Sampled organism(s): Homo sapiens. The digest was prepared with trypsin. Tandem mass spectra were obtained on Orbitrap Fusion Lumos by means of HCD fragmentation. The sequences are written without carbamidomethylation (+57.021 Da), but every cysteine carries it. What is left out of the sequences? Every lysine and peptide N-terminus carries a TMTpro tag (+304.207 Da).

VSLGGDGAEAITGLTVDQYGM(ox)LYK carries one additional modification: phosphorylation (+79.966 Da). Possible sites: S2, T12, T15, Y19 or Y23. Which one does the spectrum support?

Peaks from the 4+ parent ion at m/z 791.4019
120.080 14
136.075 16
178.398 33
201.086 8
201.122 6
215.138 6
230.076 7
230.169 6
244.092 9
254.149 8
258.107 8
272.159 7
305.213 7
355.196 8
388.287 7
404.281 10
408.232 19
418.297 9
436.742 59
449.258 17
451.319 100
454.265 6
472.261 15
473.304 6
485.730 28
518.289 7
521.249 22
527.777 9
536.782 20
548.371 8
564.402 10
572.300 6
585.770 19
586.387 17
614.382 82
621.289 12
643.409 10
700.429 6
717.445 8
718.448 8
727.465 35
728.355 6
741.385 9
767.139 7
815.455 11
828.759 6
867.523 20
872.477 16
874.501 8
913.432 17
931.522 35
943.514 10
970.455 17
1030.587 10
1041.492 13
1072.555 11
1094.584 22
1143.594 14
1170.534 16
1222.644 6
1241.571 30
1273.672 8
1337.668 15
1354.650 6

Putting the modification on S2 matches b6 at 913.432, b7 at 970.455 and b10 at 1241.571; putting it on T12 does not. A modification at S2 accounts for b6 at 913.432, b7 at 970.455 and b10 at 1241.571, whereas one at T15 does not. A fit to b6 at 913.432, y6 at 1094.584 and b10 at 1241.571 is obtained with S2 and not with Y19. S2 is the site: VS(ph)LGGDGAEAITGLTVDQYGM(ox)LYK.

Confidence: 99%
Fragment ions: 451.319 [y1], 614.382 [y2], 727.465 [y3], 874.501 [y4], 931.522 [y5], 1094.584 [y6], 1222.644 [y7], 1337.668 [y8], 404.281 [b1], 741.385 [b4], 913.432 [b6], 970.455 [b7], 1041.492 [b8], 1170.534 [b9], 1241.571 [b10], 1354.650 [b11], 867.523 [y5-CH4SO], 1030.587 [y6-CH4SO], 1273.672 [y8-CH4SO], 473.304 [b2-H3PO4], 586.387 [b3-H3PO4], 643.409 [b4-H3PO4], 700.429 [b5-H3PO4], 815.455 [b6-H3PO4], 872.477 [b7-H3PO4], 943.514 [b8-H3PO4], 1072.555 [b9-H3PO4], 1143.594 [b10-H3PO4], 201.086 [AE internal], 201.122 [TV internal], 215.138 [IT internal], 230.076 [GGD internal], 244.092 [DQ internal], 254.149 [ITG-H2O internal], 258.107 [GAE internal], 272.159 [ITG internal], 136.075 [immonium Y], 305.213 [intact tag]